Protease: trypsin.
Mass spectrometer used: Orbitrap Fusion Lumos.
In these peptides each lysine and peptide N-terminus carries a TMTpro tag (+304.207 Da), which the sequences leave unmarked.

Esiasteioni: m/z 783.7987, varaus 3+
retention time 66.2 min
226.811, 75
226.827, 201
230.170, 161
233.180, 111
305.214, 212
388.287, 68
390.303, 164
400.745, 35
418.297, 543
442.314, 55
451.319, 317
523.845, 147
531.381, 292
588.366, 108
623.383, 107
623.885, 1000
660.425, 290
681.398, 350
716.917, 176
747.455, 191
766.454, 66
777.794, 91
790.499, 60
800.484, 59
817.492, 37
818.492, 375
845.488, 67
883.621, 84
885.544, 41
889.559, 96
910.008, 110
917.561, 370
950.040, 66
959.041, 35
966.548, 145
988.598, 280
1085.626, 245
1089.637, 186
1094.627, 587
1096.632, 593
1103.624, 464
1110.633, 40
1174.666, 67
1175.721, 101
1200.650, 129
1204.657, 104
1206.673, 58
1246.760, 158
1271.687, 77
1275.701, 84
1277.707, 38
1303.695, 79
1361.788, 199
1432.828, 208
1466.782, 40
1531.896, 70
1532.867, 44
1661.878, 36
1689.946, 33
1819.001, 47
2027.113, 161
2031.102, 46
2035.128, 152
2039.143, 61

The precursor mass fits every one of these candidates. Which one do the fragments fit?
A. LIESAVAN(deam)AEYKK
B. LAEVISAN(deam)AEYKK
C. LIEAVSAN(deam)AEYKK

A fits best.

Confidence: 0.99
Fragment assignments: y(1) 451.319; y(2) 883.621; y(2)^2+ 442.314; y(3)^2+ 523.845; y(4) 1175.721; y(4)^2+ 588.366; y(5) 1246.760; y(5)^2+ 623.885; y(6) 1361.788; y(6)^2+ 681.398; y(7) 1432.828; y(7)^2+ 716.917; y(8) 1531.896; y(8)^2+ 766.454; y(10)^2+ 845.488; y(11) 1819.001; y(11)^2+ 910.008; y(12)^2+ 966.548; b(1) 418.297; b(2) 531.381; b(3) 660.425; b(4) 747.455; b(5) 818.492; b(6) 917.561; b(7) 988.598; b(8) 1103.624; b(9) 1174.666; b(10) 1303.695; b(12)^2+ 950.040; b(5)-H2O 800.484; a(1) 390.303; a(5) 790.499; a(10) 1275.701; precursor-H2O^3+ 777.794; whole tag 305.214